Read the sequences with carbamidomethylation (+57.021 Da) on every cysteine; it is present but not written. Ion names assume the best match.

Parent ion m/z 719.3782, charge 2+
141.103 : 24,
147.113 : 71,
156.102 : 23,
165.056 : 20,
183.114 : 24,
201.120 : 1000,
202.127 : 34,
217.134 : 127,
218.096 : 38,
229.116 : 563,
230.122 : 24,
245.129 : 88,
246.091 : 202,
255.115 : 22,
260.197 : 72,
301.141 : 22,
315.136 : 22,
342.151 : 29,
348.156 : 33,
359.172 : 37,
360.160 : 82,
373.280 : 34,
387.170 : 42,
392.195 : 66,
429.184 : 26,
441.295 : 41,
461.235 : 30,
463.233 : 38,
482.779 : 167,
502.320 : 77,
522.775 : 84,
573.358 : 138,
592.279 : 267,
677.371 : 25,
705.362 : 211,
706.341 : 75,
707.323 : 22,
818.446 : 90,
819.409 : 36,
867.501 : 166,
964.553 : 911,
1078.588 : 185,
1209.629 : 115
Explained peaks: 147.113: y1 +K, 260.197: y2 +L, 373.280: y3 +I, 502.320: y4 +E, 573.358: y5 +A, 867.501: y7 +FF, 964.553: y8 +P, 482.779: y8^2, 1078.588: y9 +N, 1209.629: y10 +M, 229.116: b2 +DI, 360.160: b3 +M, 342.151: b3-H2O, 201.120: a2, 217.134: int(PF-CO), 218.096: int(MN-CO), 245.129: int(PF), 246.091: int(MN), 348.156: int(FAE), 359.172: int(IMN), 392.195: int(PFF), 461.235: int(FAEI), 463.233: int(PFFA), 592.279: int(PFFAE), 705.362: int(PFFAEI)
Proposed sequence: DIMNPFFAEILK (confidence 0.99)
PTMs: none
Monoisotopic mass: 1436.7374 Da
Explained intensity: 88%
Backbone bonds with an ion: 9 of 11
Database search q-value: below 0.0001
Source protein: Hypothetical transcriptional regulator (BruAb2_0250, Q579J8)
Protein positions: 71-82
Species: Brucella abortus
Residues the ladder does not order: D1-I2

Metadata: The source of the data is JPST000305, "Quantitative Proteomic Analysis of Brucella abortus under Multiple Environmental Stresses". Organism of origin: Brucella abortus. Sample conditions: strain: 104-M; material: cells. Proteins were digested with trypsin. The instrument was Q Exactive.